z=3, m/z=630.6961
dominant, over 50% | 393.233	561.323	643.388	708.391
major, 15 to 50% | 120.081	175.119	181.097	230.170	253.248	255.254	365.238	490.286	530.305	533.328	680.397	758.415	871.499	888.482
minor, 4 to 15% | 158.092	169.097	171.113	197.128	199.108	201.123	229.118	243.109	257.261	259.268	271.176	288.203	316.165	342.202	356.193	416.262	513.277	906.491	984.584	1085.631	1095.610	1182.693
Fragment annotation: {"y1": 175.119, "y2": 288.203, "y3": 416.262, "y4": 530.305, "y5": 643.388, "y6": 758.415, "y7": 871.499, "y8": 984.584, "y9": 1085.631, "y10": 1182.693, "b1": 393.233, "b2": 490.286, "b3": 561.323, "b4": 708.391, "b6": 906.491, "y1-NH3": 158.092, "y2-NH3": 271.176, "y4-NH3": 513.277, "b6-H2O": 888.482, "a1": 365.238, "a3": 533.328, "a4": 680.397, "int. PA": 169.097, "int. PT-CO": 171.113, "int. PT-H2O": 181.097, "int. PT": 199.108, "int. LD-CO": 201.123, "int. LD": 229.118, "int. NQ": 243.109, "int. PAF": 316.165, "int. ILD": 342.202, "int. INQ": 356.193, "imm. F": 120.081, "tag ion": 230.170}
Best match: (tmt)-YPAFPTILDINQIR
Probability correct: 0.99
Could also be: none
Mods: a TMT 6/10/11-plex tag on the N-terminus; Elemental formula: C86[13C]4H141N20[15N]O23; Precursor mass error: +2.7 ppm; Bond coverage: 13 of 13; Protein: 3-hydroxyacyl-[acyl-carrier-protein] dehydratase (KIW84_072486, A0A9D4VLV9); Taxon: Pisum sativum; Observed mass: 1889.066 Da; Order taken from the database: none

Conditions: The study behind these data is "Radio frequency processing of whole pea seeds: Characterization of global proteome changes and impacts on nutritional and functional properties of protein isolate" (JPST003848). Sample species: Lathyrus oleraceus subsp. oleraceus. The sample: material: seed protein isolate. The enzyme used for digestion was trypsin. Spectrometer: Q Exactive.